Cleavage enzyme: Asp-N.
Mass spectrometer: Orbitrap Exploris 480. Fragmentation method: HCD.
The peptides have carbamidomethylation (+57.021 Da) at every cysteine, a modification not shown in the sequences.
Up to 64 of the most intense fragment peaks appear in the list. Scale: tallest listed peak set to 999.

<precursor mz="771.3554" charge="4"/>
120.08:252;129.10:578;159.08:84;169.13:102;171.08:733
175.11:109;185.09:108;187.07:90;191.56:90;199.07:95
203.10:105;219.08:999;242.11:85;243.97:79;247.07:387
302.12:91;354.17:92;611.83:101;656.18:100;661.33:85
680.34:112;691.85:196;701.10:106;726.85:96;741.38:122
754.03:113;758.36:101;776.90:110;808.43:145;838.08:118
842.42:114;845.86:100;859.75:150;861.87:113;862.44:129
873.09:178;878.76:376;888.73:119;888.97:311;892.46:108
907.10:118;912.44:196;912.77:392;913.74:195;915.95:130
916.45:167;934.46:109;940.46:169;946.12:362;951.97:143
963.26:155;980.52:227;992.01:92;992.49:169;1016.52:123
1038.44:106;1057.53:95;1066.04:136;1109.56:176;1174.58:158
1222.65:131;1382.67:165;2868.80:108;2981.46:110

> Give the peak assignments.
120.08 imm. F, 159.08 internal-TG, 175.11 internal-TT-CO, 185.09 internal-TT-H2O, 203.10 internal-TT, 219.08 a2, 247.07 b2, 611.83 y10²⁺, 680.34 y5, 691.85 y11²⁺, 741.38 y12²⁺, 754.03 y19³⁺, 776.90 y13²⁺, 808.43 y6, 842.42 y14²⁺, 859.75 y22³⁺, 862.44 y7-NH3, 878.76 y23³⁺, 912.44 y24³⁺, 912.77 y24³⁺+i, 915.95 y15²⁺, 916.45 y15²⁺+i, 946.12 y25³⁺, 980.52 y8, 1057.53 y18-NH3²⁺, 1066.04 y18²⁺, 1109.56 y9, 1222.65 y10, 1382.67 y11

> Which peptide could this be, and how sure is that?
DMTTGTESETKAFMAVCIETAKRYNLD
Certainty: 0.99

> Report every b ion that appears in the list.
b2.